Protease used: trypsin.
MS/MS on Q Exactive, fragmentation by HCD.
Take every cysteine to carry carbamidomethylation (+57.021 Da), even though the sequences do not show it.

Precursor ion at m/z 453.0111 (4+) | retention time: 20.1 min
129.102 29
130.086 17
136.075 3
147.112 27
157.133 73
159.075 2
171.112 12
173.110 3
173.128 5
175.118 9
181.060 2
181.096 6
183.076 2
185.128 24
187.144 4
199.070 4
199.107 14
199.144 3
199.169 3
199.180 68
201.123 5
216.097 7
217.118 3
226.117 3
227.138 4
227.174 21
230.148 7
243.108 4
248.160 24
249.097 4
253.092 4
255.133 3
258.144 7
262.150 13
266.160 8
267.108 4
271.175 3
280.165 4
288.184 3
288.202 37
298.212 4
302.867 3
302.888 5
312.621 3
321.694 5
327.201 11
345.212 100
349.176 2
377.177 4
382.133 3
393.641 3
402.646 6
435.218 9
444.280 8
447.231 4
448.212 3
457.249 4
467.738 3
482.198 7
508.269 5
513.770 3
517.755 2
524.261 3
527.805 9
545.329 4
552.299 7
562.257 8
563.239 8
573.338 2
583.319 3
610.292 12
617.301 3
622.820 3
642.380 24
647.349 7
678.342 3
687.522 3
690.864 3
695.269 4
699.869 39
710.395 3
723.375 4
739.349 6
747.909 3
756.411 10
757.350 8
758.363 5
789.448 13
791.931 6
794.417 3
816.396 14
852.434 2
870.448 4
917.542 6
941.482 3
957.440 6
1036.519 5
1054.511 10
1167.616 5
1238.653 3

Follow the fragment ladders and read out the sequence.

The precursor's neutral mass is 1808.015 Da, given m/z 453.0111 and charge 4+.

The y ladder begins at 19.018 (water plus a proton) and is read from the C-terminus:
y1 147.112: +128.094 = K
y2 248.160: +101.048 = T
y3 345.212: +97.052 = P
y4 444.280: +99.068 = V
y5 545.329: +101.049 = T
y6 642.380: +97.051 = P
y7 789.448: +147.068 = F
y8 917.542: +128.094 = K
From the end of the y ladder to the whole peptide (MH+): 891.48 = a gap that this step does not resolve

b ions read from the N-terminal end; the starting point is a proton (1.007):
b2 227.174: +226.167 = a mass that would fit L/I + L/I
b3 298.212: +71.038 = A

The complement of y 917.542 lies 594.28 from b 298.212: a gap that this step does not resolve

So far the sequence reads <226.167>A<594.28>KFPTVPTK, with masses in place of the unread parts.

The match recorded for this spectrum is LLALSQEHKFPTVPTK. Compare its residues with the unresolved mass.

LL accounts for the 226.167 gap (calc. 226.168).
LSQEH accounts for the 594.28 gap (calc. 594.276).
Total: 1808.020 Da calculated, 1808.015 Da from the precursor.

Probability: 0.99
Assigned peaks: 129.102 = y1-18, 130.086 = y1-17, 147.112 = y1, 157.133 = LA-28 internal, 171.112 = PT-28 internal, 173.110 = y3^2, 173.128 = LS-28 internal, 181.096 = PT-18 internal, 185.128 = LA internal, 199.107 = PT internal, 199.180 = a2, 201.123 = LS internal, 216.097 = SQ internal, 227.174 = b2, 230.148 = y2-18, 248.160 = y2, 249.097 = EH-18 internal, 266.160 = HK internal, 267.108 = EH internal, 298.212 = b3, 321.694 = y6^2, 327.201 = y3-18, 345.212 = y3, 444.280 = y4, 482.198 = SQEH internal, 527.805 = y9^2, 545.329 = y5, 583.319 = y10-18^2, 642.380 = y6, 647.349 = y11-18^2, 690.864 = y12-18^2, 699.869 = y12^2, 756.411 = y13^2, 789.448 = y7, 791.931 = y14^2, 917.542 = y8